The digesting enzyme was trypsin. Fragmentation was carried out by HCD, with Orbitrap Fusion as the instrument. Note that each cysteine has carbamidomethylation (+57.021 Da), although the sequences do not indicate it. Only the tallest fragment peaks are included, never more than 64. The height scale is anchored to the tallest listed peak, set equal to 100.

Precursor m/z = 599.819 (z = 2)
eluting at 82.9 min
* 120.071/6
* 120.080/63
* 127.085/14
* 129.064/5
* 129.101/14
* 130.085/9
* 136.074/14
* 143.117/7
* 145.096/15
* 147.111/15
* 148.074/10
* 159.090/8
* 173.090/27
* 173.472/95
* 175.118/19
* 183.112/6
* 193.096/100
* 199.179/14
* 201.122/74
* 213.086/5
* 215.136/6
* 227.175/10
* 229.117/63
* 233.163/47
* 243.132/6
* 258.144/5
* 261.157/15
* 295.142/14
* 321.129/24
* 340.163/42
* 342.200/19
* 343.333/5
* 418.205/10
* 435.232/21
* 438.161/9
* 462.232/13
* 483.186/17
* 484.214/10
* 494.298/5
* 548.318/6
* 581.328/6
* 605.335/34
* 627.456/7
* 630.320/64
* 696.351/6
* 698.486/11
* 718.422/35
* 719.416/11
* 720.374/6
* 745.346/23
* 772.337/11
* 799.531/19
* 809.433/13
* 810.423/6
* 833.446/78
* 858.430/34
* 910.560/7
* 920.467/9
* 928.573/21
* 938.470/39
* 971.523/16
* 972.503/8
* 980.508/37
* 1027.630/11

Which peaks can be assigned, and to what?
| m/z | ion |
|---|---|
| 147.111 | y1 +K |
| 494.298 | y4 +TFV |
| 581.328 | y5 +S |
| 809.433 | y7 +DL |
| 938.470 | y8 +E |
| 261.157 | b2 +FL |
| 129.101 | y1-H2O |
| 130.085 | y1-NH3 |
| 920.467 | y8-H2O |
| 233.163 | a2 |
| 120.080 | imm F |

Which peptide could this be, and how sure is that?
FLEDLSTFVK (very strong)

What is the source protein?
Complement component 1 Q subcomponent-binding protein, mitochondrial (ROHU_004635, A0A498NKL6), residues 266 to 275.

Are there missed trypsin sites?
Zero missed sites.